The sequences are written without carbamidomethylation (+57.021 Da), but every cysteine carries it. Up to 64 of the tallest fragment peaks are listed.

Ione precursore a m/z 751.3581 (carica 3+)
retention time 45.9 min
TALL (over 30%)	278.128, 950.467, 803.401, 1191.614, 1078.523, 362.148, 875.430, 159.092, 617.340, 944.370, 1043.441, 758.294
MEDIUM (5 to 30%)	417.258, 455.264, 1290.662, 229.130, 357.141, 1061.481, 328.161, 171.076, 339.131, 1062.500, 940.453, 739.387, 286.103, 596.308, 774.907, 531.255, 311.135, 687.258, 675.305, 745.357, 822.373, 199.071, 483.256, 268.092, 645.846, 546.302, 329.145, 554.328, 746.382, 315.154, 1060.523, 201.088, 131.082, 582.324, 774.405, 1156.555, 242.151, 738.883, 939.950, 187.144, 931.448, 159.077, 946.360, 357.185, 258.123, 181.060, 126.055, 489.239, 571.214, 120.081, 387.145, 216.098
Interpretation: QSSAESDAWVLQFAEAEN(deam)RL
ID confidence: high
Intensity explained: 61%
Cleavages seen: 11 of 19
Protein match: Putative nucleotidyltransferase MAB21L1 (MAB21L1, Q13394)
Species: Homo sapiens
Neutral mass: 2251.052 Da
Residues whose order the peaks leave open: S3-A4, S6-D7, A14-L20
Ions assigned: y7 (803.401), y8 (950.467), y9 (1078.523), y10 (1191.614), y10^2 (596.308), y11 (1290.662), y11^2 (645.846), y12^2 (738.883), y13^2 (774.405), y15^2 (875.430), y16^2 (939.950), y19^2 (1062.500), b2 (216.098), y4-17^2 (258.123), y9-18 (1060.523), y9-17 (1061.481), y9-17^2 (531.255), y16-17^2 (931.448), b2-17 (199.071), b3-17 (286.103), b4-17 (357.141), b7-18 (687.258), b8-18 (758.294), b9-18 (944.370), b10-18 (1043.441), b11-18 (1156.555), precursor-18^3 (745.357), internal SA-28 (131.082), internal SA (159.077), internal AE (201.088), internal LQ (242.151), immonium F (120.081), immonium W (159.092), y12^2 M+1 (739.387), y13^2 M+1 (774.907), y16^2 M+1 (940.453)

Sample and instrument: Species: Homo sapiens. Fragmentation type: HCD.